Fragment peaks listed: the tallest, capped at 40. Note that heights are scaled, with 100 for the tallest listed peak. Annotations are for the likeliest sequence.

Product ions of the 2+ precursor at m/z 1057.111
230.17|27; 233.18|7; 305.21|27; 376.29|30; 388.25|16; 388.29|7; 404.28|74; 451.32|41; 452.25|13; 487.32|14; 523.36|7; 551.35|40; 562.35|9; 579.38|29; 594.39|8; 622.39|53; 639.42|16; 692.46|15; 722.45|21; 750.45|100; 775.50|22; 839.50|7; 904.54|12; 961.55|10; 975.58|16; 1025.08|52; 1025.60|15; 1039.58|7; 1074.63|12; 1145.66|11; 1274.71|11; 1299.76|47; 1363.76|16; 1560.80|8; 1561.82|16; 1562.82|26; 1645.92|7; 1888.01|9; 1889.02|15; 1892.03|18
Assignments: 451.32: y1+, 579.38: y2+, 692.46: y3+, 839.50: y4+, 1039.58: y6+, 1363.76: y9+, 404.28: b1+, 551.35: b2+, 622.39: b3+, 750.45: b4+, 961.55: b6+, 1074.63: b7+, 1145.66: b8+, 1274.71: b9+, 562.35: y2-NH3+, 775.50: y4-CH4SO+, 904.54: y5-CH4SO+, 975.58: y6-CH4SO+, 1299.76: y9-CH4SO+, 1645.92: y12-CH4SO+, 376.29: a1+, 523.36: a2+, 594.39: a3+, 722.45: a4+, 305.21: intact tag
Assignment: [+304.2071]-VFAQPNLAEM[+15.9949]IQK[+304.2071] (highly likely, 90%)
Modified residues: a TMTpro tag on the N-terminus, oxidation on M10 and a TMTpro tag on K13 | Chemical formula: C83[13C]14H159N19[15N]4O26S | Intensity explained: 71% | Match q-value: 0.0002 | Protein: Sphingomyelin phosphodiesterase 4 (SMPD4, Q9NXE4) | Precursor neutral mass: 2112.207 Da

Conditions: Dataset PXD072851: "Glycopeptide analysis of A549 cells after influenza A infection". The sample: organism: Homo sapiens; influenza A virus; strain: A549; material: cells; fraction: F14. The peptides result from digestion with trypsin. MS2 fragmentation method: HCD.